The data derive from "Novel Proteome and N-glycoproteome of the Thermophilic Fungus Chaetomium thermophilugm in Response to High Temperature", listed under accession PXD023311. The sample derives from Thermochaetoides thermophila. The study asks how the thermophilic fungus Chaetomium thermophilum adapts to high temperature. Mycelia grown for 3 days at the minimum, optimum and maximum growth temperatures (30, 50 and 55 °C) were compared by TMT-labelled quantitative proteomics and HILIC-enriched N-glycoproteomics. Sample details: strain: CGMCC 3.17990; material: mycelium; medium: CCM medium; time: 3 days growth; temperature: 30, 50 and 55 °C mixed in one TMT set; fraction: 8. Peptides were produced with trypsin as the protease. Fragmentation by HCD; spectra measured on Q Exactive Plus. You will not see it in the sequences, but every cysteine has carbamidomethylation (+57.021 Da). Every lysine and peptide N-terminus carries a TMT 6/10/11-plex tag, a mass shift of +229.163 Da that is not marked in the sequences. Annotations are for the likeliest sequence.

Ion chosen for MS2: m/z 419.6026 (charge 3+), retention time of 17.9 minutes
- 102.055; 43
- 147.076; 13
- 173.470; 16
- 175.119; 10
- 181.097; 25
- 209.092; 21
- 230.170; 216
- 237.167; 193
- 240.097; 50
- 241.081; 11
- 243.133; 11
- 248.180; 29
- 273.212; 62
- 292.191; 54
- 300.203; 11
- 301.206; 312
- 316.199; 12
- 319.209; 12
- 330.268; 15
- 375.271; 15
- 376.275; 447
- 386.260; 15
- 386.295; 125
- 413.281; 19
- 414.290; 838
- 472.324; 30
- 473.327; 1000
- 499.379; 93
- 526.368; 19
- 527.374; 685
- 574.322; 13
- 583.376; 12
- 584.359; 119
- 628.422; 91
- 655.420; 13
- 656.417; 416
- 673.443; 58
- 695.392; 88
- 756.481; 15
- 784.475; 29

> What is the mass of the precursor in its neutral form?
Evaluating 3 × (m/z − 1.00728) gives 1255.786 Da.

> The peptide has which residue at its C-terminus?
That is lysine (K).

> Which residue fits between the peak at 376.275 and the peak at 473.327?
The step is 97.052; proline (P) has residue mass 97.053 and matches it.

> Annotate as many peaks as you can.
Imm-E (102.055); intact tag (230.170); y2^2 (237.167); internal-LE (243.133); a1 (273.212); b1 (301.206); y1 (376.275); a2 (386.295); b2 (414.290); y2 (473.327); a3 (499.379); b3 (527.374); y3-18 (583.376); y3-17 (584.359); a4 (628.422); b4 (656.417); a5 (756.481); b5 (784.475)

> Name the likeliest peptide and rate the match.
* ALLEQPK (0.99)